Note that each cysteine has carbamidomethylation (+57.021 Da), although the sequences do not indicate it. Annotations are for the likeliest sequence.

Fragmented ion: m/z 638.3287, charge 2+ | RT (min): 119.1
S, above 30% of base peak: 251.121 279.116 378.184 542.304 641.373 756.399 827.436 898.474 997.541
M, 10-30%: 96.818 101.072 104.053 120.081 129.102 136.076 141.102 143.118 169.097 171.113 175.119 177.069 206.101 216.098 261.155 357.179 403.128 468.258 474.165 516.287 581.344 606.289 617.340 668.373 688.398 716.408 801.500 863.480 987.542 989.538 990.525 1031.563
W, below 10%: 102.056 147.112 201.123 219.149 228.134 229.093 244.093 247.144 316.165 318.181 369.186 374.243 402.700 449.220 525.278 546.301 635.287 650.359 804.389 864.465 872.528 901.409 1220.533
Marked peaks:
y1 +R 175.119
y5 542.304
y6 +V 641.373
y7 +D 756.399
y8 +A 827.436
y9 +A 898.474
y10 +V 997.541
b2 +MF 279.116
b3 +V 378.184
b4 +A 449.220
b6 +AD 635.287
y5-NH3 525.278
a2 251.121
internal-PA-CO 141.102
internal-VA-CO 143.118
internal-PA 169.097
internal-VA 171.113
internal-FV-CO 219.149
internal-FV 247.144
internal-FVA 318.181
internal-VAAD 357.179
immonium Q 101.072
immonium M 104.053
immonium F 120.081
Peptide matches: {"MFVAADVPAQAR": "very strong"}
Formula: C56H90N16O16S
Bonds covered: 7 of 11
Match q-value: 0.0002
Observed mass: 1274.643 Da
Residues whose order the peaks leave open: M1-F2, P8-A11

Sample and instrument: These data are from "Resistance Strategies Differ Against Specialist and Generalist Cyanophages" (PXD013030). Protease: trypsin. Instrument = Q Exactive; fragmentation = HCD.